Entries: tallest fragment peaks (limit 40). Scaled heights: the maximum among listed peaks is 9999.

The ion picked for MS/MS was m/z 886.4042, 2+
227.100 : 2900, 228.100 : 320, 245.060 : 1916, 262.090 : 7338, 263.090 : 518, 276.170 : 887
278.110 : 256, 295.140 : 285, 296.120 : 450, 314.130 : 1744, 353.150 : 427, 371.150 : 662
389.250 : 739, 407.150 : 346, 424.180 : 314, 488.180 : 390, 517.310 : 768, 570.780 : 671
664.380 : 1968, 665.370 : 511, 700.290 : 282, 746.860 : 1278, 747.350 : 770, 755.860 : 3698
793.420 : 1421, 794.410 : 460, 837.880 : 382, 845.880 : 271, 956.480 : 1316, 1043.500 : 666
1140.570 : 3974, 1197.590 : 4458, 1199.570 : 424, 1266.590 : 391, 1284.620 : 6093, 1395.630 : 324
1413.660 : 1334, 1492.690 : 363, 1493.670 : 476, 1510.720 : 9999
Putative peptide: NM[+15.9949]PESGPSYEFQLTR
Probability: 0.99
Mods: oxidation on M2 | Precursor mass error: +3.1 ppm | Share of listed intensity explained: 83% | Backbone bonds with an ion: 12 of 14 | Observed mass: 1770.794 Da | Termini: one end was not made by the enzyme | Order not shown by the fragments: N1-M2, T14-R15
Fragment matches:
227.100 : 2900 [n/a], 228.100 : 320 [n/a], 245.060 : 1916 [b2-NH3+], 262.090 : 7338 [b2+], 263.090 : 518 [n/a], 276.170 : 887 [y2+]
278.110 : 256 [n/a], 295.140 : 285 [b3-CH4SO+], 296.120 : 450 [n/a], 314.130 : 1744 [n/a], 353.150 : 427 [n/a], 371.150 : 662 [n/a]
389.250 : 739 [y3+], 407.150 : 346 [n/a], 424.180 : 314 [b4-CH4SO+], 488.180 : 390 [b4+], 517.310 : 768 [y4+], 570.780 : 671 [y9++]
664.380 : 1968 [y5+], 665.370 : 511 [n/a], 700.290 : 282 [n/a], 746.860 : 1278 [y13-H2O++], 747.350 : 770 [y13-NH3++], 755.860 : 3698 [y13++]
793.420 : 1421 [y6+], 794.410 : 460 [n/a], 837.880 : 382 [n/a], 845.880 : 271 [n/a], 956.480 : 1316 [y7+], 1043.500 : 666 [y8+]
1140.570 : 3974 [y9+], 1197.590 : 4458 [y10+], 1199.570 : 424 [n/a], 1266.590 : 391 [n/a], 1284.620 : 6093 [y11+], 1395.630 : 324 [n/a]
1413.660 : 1334 [y12+], 1492.690 : 363 [y13-H2O+], 1493.670 : 476 [y13-NH3+], 1510.720 : 9999 [y13+]

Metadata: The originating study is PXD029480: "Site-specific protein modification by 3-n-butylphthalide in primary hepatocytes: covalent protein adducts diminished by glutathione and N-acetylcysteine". The sample was taken from Rattus norvegicus. Protease for the digest: trypsin. The data come from Q Exactive HF-X.